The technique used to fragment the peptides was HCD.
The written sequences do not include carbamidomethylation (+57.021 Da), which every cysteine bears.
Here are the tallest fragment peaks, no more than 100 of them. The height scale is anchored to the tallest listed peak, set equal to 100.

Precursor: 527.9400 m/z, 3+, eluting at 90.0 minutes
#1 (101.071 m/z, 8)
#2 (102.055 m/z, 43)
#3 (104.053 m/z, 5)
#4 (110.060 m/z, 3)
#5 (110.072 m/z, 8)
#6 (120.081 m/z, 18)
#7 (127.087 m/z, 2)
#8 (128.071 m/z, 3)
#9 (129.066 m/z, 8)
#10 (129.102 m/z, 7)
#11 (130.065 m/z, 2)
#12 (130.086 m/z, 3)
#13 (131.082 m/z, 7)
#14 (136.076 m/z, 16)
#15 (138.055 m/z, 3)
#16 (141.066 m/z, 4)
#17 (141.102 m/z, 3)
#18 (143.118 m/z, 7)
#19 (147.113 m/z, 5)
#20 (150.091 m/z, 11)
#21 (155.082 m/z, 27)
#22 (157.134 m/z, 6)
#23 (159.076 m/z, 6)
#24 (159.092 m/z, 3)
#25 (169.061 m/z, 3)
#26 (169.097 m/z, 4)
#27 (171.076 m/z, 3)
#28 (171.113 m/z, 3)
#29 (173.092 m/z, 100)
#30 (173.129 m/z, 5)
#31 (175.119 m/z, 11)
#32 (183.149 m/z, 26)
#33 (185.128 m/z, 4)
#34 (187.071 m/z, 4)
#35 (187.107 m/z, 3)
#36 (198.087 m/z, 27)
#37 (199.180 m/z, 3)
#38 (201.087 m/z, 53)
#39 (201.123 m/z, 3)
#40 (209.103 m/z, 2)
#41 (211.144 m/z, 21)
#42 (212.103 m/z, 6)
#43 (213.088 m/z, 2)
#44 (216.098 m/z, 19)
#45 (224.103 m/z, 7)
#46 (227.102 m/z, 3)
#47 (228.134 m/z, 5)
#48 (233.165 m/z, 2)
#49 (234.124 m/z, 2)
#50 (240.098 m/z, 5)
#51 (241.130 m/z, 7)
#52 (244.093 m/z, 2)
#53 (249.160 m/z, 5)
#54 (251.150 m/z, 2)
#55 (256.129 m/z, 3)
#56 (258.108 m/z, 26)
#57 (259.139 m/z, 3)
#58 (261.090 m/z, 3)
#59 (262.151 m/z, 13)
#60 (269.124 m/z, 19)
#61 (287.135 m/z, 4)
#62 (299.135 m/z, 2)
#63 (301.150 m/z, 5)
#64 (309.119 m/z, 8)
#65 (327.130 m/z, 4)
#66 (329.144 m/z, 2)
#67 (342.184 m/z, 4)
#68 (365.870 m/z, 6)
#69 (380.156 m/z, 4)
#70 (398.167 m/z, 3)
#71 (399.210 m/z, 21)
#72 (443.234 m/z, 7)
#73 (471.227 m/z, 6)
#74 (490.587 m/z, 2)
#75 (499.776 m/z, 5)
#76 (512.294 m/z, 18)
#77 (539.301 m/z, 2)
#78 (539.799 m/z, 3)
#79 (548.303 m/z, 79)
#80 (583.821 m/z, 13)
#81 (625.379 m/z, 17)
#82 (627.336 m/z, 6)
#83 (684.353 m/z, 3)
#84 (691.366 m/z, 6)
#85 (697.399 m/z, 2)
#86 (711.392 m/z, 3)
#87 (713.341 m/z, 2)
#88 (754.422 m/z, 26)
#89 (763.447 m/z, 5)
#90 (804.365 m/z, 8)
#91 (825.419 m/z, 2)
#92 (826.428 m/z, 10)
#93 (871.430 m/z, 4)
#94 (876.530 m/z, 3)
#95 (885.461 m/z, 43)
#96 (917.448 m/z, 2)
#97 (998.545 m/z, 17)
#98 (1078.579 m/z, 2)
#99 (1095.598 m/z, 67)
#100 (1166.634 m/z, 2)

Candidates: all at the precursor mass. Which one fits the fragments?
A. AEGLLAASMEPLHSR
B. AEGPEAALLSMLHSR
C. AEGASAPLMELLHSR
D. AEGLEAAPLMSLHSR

Answer: C, AEGASAPLMELLHSR.

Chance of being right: 99%
Fragment ions: {"y1": 175.119, "y2": 262.151, "y3": 399.210, "y4": 512.294, "y5": 625.379, "y6": 754.422, "y7": 885.461, "y7(2+)": 443.234, "y8": 998.545, "y8(2+)": 499.776, "y9": 1095.598, "y9(2+)": 548.303, "y10": 1166.634, "y10(2+)": 583.821, "y11(2+)": 627.336, "y13(2+)": 691.366, "b2": 201.087, "b3": 258.108, "b4": 329.144, "y9-NH3": 1078.579, "y9-H2O(2+)": 539.301, "b3-H2O": 240.098, "b5-H2O": 398.167, "a2": 173.092, "a4": 301.150, "int GA-CO": 101.071, "int GA": 129.066, "int AS-CO": 131.082, "int AS-H2O": 141.066, "int AP-CO": 141.102, "int AS": 159.076, "int EG-H2O": 169.061, "int AP": 169.097, "int PL-CO": 183.149, "int EG": 187.071, "int GAS-H2O": 198.087, "int PL": 211.144, "int GAS": 216.098, "int LH": 251.150, "int SAP": 256.129, "int ME": 261.090, "int GASA": 287.135, "int PLM": 342.184, "int PLME": 471.227, "int PLMELL": 697.399, "imm(E)": 102.055, "imm(M)": 104.053, "imm(H)": 110.072, "y9-H2O(2+) iso1": 539.799}